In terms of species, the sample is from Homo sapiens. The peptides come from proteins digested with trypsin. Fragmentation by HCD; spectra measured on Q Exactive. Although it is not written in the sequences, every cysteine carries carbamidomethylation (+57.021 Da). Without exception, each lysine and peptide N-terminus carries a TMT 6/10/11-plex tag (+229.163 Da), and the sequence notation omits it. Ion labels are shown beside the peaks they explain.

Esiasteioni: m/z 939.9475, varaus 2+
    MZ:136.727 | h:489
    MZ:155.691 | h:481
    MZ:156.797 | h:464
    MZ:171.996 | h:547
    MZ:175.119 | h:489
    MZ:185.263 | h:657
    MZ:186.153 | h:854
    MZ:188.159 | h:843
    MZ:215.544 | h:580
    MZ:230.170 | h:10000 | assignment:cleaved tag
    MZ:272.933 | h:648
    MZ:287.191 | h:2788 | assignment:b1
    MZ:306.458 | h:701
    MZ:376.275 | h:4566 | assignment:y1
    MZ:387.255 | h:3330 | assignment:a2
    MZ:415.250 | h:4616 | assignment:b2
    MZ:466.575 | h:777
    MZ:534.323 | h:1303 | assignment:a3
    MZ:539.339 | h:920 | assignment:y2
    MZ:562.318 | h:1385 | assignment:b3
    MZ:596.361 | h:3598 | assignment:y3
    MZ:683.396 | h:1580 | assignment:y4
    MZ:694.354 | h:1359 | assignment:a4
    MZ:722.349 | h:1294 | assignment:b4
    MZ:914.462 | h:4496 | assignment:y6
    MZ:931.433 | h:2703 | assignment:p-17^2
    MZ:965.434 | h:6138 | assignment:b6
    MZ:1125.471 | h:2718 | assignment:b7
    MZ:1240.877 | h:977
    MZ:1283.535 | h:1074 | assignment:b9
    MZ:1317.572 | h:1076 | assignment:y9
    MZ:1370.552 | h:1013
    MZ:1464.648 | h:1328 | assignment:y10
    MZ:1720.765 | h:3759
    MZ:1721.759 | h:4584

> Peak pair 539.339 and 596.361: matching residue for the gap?
The match is glycine (G): gap 57.022, residue mass 57.021.

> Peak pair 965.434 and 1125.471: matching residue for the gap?
The residue mass of cysteine (C) with carbamidomethylation is 160.031, which matches the gap of 160.037.

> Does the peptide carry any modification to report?
No modification to report.

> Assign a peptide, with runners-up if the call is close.
GQFCQDCASGYK
ID confidence: 0.99
Other possibilities: n/a